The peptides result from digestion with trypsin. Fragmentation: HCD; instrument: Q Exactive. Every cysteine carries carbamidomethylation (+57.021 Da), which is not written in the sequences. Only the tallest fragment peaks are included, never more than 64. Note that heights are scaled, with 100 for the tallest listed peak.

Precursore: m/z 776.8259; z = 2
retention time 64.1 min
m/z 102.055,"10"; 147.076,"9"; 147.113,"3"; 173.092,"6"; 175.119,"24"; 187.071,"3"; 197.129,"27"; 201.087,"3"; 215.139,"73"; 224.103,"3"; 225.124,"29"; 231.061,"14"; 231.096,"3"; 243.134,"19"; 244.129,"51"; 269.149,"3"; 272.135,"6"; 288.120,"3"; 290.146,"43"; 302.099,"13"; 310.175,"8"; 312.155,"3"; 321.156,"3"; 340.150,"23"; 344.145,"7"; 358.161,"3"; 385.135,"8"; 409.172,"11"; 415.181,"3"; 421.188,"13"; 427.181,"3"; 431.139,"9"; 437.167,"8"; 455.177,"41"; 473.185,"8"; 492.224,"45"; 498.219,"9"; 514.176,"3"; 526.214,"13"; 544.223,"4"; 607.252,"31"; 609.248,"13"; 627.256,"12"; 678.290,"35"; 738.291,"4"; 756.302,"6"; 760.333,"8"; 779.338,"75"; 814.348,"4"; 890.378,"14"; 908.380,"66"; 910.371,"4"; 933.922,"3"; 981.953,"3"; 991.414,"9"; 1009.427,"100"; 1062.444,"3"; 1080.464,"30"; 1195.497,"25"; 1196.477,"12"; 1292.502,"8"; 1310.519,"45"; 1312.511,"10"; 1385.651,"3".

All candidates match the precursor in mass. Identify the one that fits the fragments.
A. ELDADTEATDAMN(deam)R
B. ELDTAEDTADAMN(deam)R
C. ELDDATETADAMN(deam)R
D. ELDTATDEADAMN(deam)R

The peptide is ELDDATETADAMN(deam)R (C). In terms of matched b and y ions, the counts are 13 for A, 11 for B, 16 for C and 10 for D.

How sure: 99%
Ion assignments:
102.055	a(1)
173.092	internal AT
175.119	y(1)
187.071	internal DA
215.139	a(2)
225.124	b(2)-H2O
231.061	internal DD
231.096	internal TE
243.134	b(2)
272.135	y(2)-H2O
288.120	internal DAT
290.146	y(2)
302.099	internal DDA
340.150	b(3)-H2O
344.145	internal LDD
358.161	b(3)
415.181	internal LDDA
421.188	y(3)
455.177	b(4)-H2O
473.185	b(4)
492.224	y(4)
526.214	b(5)-H2O
544.223	b(5)
607.252	y(5)
678.290	y(6)
756.302	b(7)-H2O
779.338	y(7)
908.380	y(8)
991.414	y(9)-H2O
1009.427	y(9)
1062.444	y(10)-H2O
1080.464	y(10)
1195.497	y(11)
1292.502	y(12)-H2O
1310.519	y(12)